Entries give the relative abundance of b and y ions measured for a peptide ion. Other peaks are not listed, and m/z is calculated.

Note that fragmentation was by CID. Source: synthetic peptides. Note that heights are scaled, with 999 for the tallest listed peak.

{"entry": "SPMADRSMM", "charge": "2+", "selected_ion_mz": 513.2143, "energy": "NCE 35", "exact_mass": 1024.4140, "mz_array": [150.058, 185.092, 281.099, 316.133, 320.133, 329.652, 355.652, 368.131, 373.169, 387.170, 421.172, 438.689, 469.698, 502.197, 524.232, 639.259, 658.298, 710.296, 745.330, 841.336, 876.370, 938.389], "intensity_array": [77, 118, 72, 91, 6, 20, 7, 26, 82, 199, 470, 359, 979, 73, 110, 618, 112, 999, 221, 651, 520, 11], "ann": ["y1+", "b2+", "y2+", "b3+", "y5++", "b6++", "y6++", "y3+", "b7++", "b4+", "y7++", "b8++", "y8++", "b5+", "y4+", "y5+", "b6+", "y6+", "b7+", "y7+", "b8+", "y8+"]}

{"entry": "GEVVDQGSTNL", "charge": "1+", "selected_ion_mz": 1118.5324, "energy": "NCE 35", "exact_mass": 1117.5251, "mz_array": [347.193, 385.208, 434.225, 491.246, 500.235, 619.305, 628.294, 685.315, 734.332, 772.347, 833.400, 873.395, 932.468, 987.438, 1061.511], "intensity_array": [13, 52, 16, 67, 61, 564, 424, 336, 726, 394, 368, 742, 260, 999, 1], "ann": ["y3+", "b4+", "y4+", "y5+", "b5+", "y6+", "b6+", "b7+", "y7+", "b8+", "y8+", "b9+", "y9+", "b10+", "y10+"]}

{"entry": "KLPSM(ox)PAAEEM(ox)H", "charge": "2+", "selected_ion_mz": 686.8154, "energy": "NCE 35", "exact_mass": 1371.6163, "mz_array": [242.186, 303.112, 339.239, 352.139, 371.202, 400.666, 426.271, 432.155, 471.242, 474.184, 517.700, 535.763, 561.197, 566.226, 573.307, 609.281, 622.768, 632.234, 670.359, 703.272, 741.396, 800.324, 812.433, 941.476, 947.360, 1034.392, 1070.519, 1131.445, 1217.554, 1244.529], "intensity_array": [41, 50, 2, 1, 1, 8, 8, 43, 2, 43, 9, 12, 67, 999, 84, 14, 552, 97, 7, 17, 34, 533, 52, 83, 41, 37, 131, 313, 163, 24], "ann": ["b2+", "y2+", "b3+", "y6++", "b7++", "y7++", "b4+", "y3+", "b9++", "y8++", "y9++", "b10++", "y4+", "y10++", "b5+", "b11++", "y11++", "y5+", "b6+", "y6+", "b7+", "y7+", "b8+", "b9+", "y8+", "y9+", "b10+", "y10+", "b11+", "y11+"]}

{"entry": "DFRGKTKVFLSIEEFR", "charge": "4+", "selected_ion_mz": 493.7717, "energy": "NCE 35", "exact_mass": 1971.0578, "mz_array": [161.597, 175.119, 202.112, 210.106, 226.119, 235.794, 263.103, 278.492, 290.640, 322.187, 347.182, 353.188, 360.538, 390.698, 398.233, 417.235, 419.204, 423.240, 427.243, 447.240, 451.230, 466.769, 476.225, 507.952, 518.628, 520.774, 550.966, 570.308, 580.273, 596.846, 604.320, 619.684, 634.356, 640.362, 684.880, 693.357, 696.904, 748.927, 761.425, 777.438, 780.389, 825.946, 833.463, 855.489, 893.473, 899.480, 932.531, 1079.600], "intensity_array": [2, 71, 7, 1, 6, 3, 12, 2, 46, 168, 164, 7, 20, 37, 87, 10, 18, 12, 90, 19, 374, 55, 110, 82, 12, 9, 55, 9, 759, 254, 22, 13, 9, 999, 15, 97, 465, 1, 61, 4, 31, 9, 1, 3, 1, 1, 1, 1], "ann": ["y2++", "y1+", "b5+++", "b3++", "y3++", "b6+++", "b2+", "b7+++", "y4++", "y2+", "y5++", "b6++", "b9+++", "y6++", "b10+++", "b7++", "b3+", "y10+++", "b11+++", "y7++", "y3+", "b8++", "b4+", "b13+++", "y13+++", "y8++", "b14+++", "y9++", "y4+", "b10++", "b5+", "y15+++", "y10++", "b11++", "y11++", "y5+", "b12++", "y12++", "b13++", "y13++", "y6+", "b14++", "b7+", "y14++", "y7+", "b15++", "b8+", "b9+"]}

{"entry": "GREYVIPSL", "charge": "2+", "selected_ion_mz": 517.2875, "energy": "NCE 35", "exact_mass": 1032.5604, "mz_array": [214.130, 219.134, 303.156, 316.187, 343.172, 359.698, 408.224, 429.271, 451.740, 488.777, 506.236, 528.339, 605.304, 691.403, 718.388, 815.441, 820.445, 902.473, 976.546], "intensity_array": [1, 27, 1, 721, 1, 3, 68, 86, 86, 13, 4, 1, 92, 1, 999, 2, 1, 24, 1], "ann": ["b2+", "y2+", "b5++", "y3+", "b3+", "b6++", "b7++", "y4+", "b8++", "y8++", "b4+", "y5+", "b5+", "y6+", "b6+", "b7+", "y7+", "b8+", "y8+"]}

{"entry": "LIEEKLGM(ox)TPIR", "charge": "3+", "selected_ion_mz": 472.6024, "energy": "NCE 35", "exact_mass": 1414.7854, "mz_array": [175.119, 227.175, 288.203, 317.173, 345.684, 356.218, 385.256, 392.234, 402.226, 466.273, 485.261, 486.303, 516.276, 530.795, 595.316, 613.356, 633.339, 651.858, 690.360, 726.440, 803.444, 930.496], "intensity_array": [1, 94, 4, 1, 1, 8, 11, 1, 4, 90, 2, 5, 4, 62, 999, 3, 1, 58, 4, 2, 2, 1], "ann": ["y1+", "b2+", "y2+", "y5++", "y6++", "b3+", "y3+", "b7++", "y7++", "y8++", "b4+", "y4+", "b9++", "y9++", "y10++", "b5+", "y5+", "y11++", "y6+", "b6+", "y7+", "b8+"]}